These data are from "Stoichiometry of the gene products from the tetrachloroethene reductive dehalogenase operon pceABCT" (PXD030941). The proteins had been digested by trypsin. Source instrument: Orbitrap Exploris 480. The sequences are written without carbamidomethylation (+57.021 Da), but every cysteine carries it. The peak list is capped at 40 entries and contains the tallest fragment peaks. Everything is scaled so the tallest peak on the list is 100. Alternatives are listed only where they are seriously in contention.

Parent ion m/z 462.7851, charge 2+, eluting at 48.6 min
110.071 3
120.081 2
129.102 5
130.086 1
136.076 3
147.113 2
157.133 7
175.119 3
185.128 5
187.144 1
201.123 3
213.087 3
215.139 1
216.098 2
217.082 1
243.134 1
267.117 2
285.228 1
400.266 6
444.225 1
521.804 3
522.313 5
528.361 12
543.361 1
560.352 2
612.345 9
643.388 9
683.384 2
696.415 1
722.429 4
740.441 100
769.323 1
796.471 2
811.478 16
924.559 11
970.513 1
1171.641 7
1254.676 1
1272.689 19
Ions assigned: y1 +K 147.113, y3 +PR 400.266, y4 +K 528.361, y5 +D 643.388, y6 +P 740.441, y7 +A 811.478, b2 +LA 185.128, y1-H2O 129.102, y1-NH3 130.086, y6-H2O 722.429, a2 157.133, prec 924.559, PD internal 213.087
Putative peptide: LAPDKPRK
Match confidence: very high, 99%
Molecular formula: C41H73N13O11 | Precursor error: +0.4 ppm | Intensity explained: 70% | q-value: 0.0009 | Cleavage: one end was not made by the enzyme | Order not shown by the fragments: P6-R7